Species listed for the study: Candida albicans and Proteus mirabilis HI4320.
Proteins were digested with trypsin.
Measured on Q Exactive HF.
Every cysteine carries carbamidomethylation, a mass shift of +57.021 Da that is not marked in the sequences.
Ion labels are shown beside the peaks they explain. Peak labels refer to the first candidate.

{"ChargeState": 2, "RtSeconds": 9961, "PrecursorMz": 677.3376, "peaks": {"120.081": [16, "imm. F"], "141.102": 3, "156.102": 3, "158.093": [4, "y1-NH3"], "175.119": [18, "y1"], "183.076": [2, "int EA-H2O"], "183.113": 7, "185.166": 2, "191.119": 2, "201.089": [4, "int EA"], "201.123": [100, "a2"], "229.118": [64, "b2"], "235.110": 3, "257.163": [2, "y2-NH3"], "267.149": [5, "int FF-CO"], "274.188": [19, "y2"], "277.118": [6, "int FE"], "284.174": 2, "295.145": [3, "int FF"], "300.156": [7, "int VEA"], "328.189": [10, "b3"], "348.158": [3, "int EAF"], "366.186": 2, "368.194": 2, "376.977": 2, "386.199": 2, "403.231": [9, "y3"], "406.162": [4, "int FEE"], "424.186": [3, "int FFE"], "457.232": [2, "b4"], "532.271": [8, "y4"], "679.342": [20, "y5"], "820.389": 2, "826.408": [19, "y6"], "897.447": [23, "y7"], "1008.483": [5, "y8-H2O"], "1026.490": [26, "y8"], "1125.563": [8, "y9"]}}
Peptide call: DLVEAFFEEVR - firm, 99%
Modified residues: none; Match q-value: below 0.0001; Neutral mass: 1352.661 Da; Order taken from the database: D1-L2